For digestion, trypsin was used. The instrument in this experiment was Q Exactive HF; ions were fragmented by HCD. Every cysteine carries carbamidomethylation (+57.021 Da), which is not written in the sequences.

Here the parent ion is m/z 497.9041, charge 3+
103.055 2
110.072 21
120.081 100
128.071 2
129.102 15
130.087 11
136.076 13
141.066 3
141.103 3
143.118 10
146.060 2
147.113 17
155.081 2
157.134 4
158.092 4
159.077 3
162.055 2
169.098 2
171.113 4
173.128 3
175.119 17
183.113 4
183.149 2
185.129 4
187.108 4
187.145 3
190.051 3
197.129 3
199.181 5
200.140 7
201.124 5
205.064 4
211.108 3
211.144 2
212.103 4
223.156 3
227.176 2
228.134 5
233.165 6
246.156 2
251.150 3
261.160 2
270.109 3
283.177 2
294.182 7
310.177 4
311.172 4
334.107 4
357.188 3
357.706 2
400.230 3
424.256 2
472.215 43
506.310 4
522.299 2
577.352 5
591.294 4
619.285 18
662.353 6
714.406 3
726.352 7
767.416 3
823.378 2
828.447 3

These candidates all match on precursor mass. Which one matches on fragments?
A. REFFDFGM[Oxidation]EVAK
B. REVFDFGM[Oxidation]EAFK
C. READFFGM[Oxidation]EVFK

Candidate C, READFFGM[Oxidation]EVFK.

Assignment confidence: 0.99
Fragment ions:
* 147.113 = y1
* 294.182 = y2
* 197.129 = y3^2
* 522.299 = y4
* 726.352 = y6
* 357.188 = b3
* 472.215 = b4
* 619.285 = b5
* 823.378 = b7
* 129.102 = y1-18
* 130.087 = y1-17
* 662.353 = y6-64
* 591.294 = a5
* 205.064 = int(GM[Oxidation])
* 334.107 = int(GM[Oxidation]E)
* 120.081 = imm(F)